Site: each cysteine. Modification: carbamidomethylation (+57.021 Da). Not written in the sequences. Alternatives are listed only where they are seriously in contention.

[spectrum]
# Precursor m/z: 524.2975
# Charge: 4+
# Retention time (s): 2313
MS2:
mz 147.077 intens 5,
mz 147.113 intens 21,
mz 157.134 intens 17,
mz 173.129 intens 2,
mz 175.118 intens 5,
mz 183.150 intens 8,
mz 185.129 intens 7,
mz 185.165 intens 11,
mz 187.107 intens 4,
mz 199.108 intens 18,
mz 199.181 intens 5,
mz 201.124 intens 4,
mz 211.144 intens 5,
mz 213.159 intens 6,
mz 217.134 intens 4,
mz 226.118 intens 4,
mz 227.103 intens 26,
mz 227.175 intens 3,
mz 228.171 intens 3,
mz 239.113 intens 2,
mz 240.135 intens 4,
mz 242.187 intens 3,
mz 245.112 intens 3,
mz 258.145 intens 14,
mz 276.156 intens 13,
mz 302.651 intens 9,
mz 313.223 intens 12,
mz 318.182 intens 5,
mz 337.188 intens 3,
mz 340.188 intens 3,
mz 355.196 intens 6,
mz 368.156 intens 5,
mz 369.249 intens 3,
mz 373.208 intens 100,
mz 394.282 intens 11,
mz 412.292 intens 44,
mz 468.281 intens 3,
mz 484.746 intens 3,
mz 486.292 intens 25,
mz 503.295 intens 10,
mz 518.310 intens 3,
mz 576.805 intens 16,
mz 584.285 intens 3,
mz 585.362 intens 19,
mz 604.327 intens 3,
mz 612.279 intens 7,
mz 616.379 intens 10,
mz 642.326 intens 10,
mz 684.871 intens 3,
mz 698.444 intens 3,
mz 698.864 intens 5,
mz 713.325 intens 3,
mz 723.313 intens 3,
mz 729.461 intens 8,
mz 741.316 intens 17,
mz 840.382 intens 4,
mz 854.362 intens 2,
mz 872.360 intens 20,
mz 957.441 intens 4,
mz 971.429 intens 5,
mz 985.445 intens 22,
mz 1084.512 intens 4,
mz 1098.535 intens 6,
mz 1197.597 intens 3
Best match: ALKVPFETHEMLIVLPEK
Reliability: 99%
Modifications: none | Precursor mass error: +0.7 ppm | Matched intensity: 73% | Bond coverage: 11 of 17 | Precursor neutral mass: 2093.161 Da | Order not fixed by the main ion series: A1-L2, P5-E10
Annotation:
147.11 → y1 +K
276.16 → y2 +E
373.21 → y3 +P
187.11 → y3^2
486.29 → y4 +L
585.36 → y5 +V
698.44 → y6 +I
185.13 → b2 +AL
313.22 → b3 +K
412.29 → b4 +V
576.81 → b10^2
642.33 → b11^2 +M
698.86 → b12^2 +L
258.15 → y2-18
355.20 → y3-18
468.28 → y4-18
394.28 → b4-18
157.13 → a2
183.15 → int(LP-28)
185.17 → int(IV-28)
199.11 → int(PE-28)
199.18 → int(LI-28)
211.14 → int(LP)
213.16 → int(IV)
227.10 → int(PE)
227.18 → int(LI)
228.17 → int(KV)
239.11 → int(TH)
242.19 → int(LK)
340.19 → int(LPE)
368.16 → int(ETH)
612.28 → int(PFETH)
741.32 → int(PFETHE)

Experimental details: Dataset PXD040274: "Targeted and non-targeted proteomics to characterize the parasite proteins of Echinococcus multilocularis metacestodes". The biological source of the sample is Echinococcus multilocularis. Conditions of this sample: material: metacestode vesicle tissue; method: nanoLC C18, Q Exactive, data-dependent label-free. Proteins were subjected to digestion with trypsin. Ions fragmented via HCD.